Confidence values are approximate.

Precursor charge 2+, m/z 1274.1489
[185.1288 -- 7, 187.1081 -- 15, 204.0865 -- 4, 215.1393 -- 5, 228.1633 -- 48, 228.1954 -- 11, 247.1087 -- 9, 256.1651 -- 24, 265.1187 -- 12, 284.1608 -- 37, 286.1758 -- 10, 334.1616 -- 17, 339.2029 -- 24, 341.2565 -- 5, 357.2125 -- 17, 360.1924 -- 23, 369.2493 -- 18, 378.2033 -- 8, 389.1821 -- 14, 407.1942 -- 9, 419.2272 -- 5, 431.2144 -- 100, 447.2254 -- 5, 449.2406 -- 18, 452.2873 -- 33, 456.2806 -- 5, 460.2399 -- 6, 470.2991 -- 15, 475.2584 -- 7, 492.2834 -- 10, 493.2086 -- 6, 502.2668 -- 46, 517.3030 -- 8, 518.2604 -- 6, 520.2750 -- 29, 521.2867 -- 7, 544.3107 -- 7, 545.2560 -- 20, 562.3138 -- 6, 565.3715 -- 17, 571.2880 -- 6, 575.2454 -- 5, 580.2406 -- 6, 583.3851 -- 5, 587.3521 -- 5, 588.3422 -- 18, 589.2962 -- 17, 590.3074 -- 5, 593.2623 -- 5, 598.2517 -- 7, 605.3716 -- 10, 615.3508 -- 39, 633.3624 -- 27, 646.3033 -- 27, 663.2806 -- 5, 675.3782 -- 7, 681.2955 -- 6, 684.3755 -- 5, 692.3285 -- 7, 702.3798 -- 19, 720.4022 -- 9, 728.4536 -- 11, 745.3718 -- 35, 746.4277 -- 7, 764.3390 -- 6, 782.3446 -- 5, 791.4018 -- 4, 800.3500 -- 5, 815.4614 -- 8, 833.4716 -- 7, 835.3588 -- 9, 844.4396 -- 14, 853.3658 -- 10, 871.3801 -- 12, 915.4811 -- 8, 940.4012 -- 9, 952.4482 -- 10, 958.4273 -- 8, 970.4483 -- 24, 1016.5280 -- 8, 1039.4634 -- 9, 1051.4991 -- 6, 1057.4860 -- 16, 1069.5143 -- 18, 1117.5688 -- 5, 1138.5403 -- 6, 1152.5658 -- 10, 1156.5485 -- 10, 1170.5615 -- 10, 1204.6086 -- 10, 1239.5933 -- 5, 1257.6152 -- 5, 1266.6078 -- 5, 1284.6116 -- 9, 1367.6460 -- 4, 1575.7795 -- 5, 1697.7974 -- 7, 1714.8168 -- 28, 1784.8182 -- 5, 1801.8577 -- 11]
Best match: YTIAALLSPYSYSTTAVVTNPK(+58.01)E, more likely than not
Observed mass: 2546.283 Da
Fragment annotation: int(IA) at 185.1288, int(TI) at 215.1393, b2-H2O at 247.1087, int(IAA) at 256.1651, b2 at 265.1187, int(PK(+58.01)) at 284.1608, int(TIA) at 286.1758, y2 at 334.1616, int(TIAA) at 357.2125, b3-H2O at 360.1924, int(IAAL) at 369.2493, b3 at 378.2033, y3 at 431.2144, b4 at 449.2406, a5 at 492.2834, b5-H2O at 502.2668, b5 at 520.2750, y4 at 545.2560, int(PYSYS) at 598.2517, b6-H2O at 615.3508, b6 at 633.3624, y5 at 646.3033, y6 at 745.3718, b8-H2O at 815.4614, b8 at 833.4716, y7 at 844.4396, y8 at 915.4811, y9 at 1016.5280, y10 at 1117.5688, y11 at 1204.6086, y15-NH3 at 1697.7974, y15 at 1714.8168, y16-NH3 at 1784.8182, y16 at 1801.8577

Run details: The sample was prepared from Homo sapiens. enzyme=trypsin. Fragmentation method: HCD.